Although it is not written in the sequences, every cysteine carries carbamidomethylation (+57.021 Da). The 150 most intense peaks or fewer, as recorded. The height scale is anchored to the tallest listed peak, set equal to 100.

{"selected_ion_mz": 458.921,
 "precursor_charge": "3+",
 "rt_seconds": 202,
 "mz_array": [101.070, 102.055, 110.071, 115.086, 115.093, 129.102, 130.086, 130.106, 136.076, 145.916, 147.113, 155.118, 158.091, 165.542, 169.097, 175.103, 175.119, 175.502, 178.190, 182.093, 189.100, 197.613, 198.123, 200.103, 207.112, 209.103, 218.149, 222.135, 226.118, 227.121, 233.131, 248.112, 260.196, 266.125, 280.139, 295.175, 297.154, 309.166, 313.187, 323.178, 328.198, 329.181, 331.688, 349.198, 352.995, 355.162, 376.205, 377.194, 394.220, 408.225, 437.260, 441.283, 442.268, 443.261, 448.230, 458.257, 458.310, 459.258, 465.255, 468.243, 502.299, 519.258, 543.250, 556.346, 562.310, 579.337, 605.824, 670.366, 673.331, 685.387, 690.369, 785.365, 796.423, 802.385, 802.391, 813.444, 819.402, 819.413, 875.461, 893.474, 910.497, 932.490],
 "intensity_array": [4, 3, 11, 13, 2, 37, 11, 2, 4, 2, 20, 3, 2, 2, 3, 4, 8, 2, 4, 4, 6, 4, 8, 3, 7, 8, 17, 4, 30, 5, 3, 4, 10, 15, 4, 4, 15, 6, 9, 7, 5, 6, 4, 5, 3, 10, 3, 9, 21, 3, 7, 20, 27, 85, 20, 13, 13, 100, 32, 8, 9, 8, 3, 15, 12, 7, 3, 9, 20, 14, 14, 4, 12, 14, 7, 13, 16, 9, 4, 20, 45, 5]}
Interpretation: KGAHAPQELPQAK
Confidence: 99%
Also possible: n/a
Modifications: none | Elemental formula: C60H99N19O18 | Theoretical neutral mass: 1373.7415 Da | Share of listed intensity explained: 62% | Bond coverage: 8 of 12 | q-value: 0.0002 | Order not fixed by the main ion series: K1-H4, P10-Q11
Identified fragments: Imm-Q (101.070), Imm-E (102.055), Imm-H (110.071), y1-H2O (129.102), y1-NH3 (130.086), y1-H2O M+1 (130.106), y1 (147.113), b2-NH3 (169.097), b4-NH3^2 (189.100), b4^2 (197.613), PQ-CO internal (198.123), QA internal (200.103), AH internal (209.103), y2 (218.149), y4^2 (222.135), PQ internal (226.118), PQ internal M+1 (227.121), b5^2 (233.131), GAH internal (266.125), AHA internal (280.139), APQ internal (297.154), y3-H2O (328.198), y3-NH3 (329.181), PQE internal (355.162), b4-H2O (376.205), b4-NH3 (377.194), b4 (394.220), a5 (437.260), y4 (443.261), b5-NH3 (448.230), b5 (465.255), PQEL internal (468.243), y5 (556.346), b6 (562.310), b12-H2O^2 (605.824), y6 (685.387), b7 (690.369), y7-NH3 (796.423), b8-NH3 (802.385), y7 (813.444), b8 (819.413), y8-NH3 (893.474), y8 (910.497), b9 (932.490)

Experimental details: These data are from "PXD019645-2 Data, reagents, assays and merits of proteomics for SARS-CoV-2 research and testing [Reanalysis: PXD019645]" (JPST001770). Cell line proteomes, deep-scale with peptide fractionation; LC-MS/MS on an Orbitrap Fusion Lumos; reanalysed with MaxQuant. For digestion, trypsin was used. Instrument: Orbitrap Fusion Lumos.